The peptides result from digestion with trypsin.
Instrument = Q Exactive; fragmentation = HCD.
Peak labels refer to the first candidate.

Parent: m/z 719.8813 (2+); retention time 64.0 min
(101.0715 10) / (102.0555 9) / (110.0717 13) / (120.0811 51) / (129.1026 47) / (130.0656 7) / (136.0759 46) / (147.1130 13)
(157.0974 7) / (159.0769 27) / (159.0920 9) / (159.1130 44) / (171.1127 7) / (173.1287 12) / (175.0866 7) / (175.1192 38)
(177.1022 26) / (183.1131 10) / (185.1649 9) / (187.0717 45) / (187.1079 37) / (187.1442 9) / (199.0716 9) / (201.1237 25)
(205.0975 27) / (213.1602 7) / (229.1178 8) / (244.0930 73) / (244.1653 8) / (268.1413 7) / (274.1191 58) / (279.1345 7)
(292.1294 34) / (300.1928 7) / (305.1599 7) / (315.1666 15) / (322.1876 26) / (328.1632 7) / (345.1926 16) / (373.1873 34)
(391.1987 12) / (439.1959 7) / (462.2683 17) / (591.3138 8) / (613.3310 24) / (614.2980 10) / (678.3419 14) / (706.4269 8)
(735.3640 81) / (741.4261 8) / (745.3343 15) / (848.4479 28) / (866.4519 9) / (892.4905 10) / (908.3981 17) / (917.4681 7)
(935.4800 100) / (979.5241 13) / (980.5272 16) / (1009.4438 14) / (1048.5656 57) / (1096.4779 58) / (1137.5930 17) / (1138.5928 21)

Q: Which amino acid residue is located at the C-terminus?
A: Arginine, symbol R.

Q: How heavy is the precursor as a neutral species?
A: Computed: 1437.748 Da. Method: (m/z − 1.00728) × 2.

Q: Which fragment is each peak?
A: immonium E 102.06, immonium F 120.08, internal SV-CO 159.11, internal LG 171.11, internal IS-CO 173.13, y_1 175.12, a_2 177.10, internal IS-H2O 183.11, internal VI-CO 185.16, internal SV 187.11, internal IS 201.12, b_2 205.10, internal VI 213.16, b_3-H2O 274.12, b_3 292.13, internal SVI 300.19, b_4-H2O 373.19, b_4 391.20, y_4 462.27, b_6 591.31, y_6 678.34, y_7 735.36, b_9 848.45, y_9-H2O 917.47, y_9 935.48, y_10 1048.57

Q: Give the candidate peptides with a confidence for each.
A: {"GFSVISLGSESSLR": "99%"}

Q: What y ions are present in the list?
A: y1, y4, y6, y7, y9 and y10.

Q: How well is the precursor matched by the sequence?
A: Referenced to the computed m/z of 719.8805, the error is +1.2 ppm.

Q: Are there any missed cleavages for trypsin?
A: No.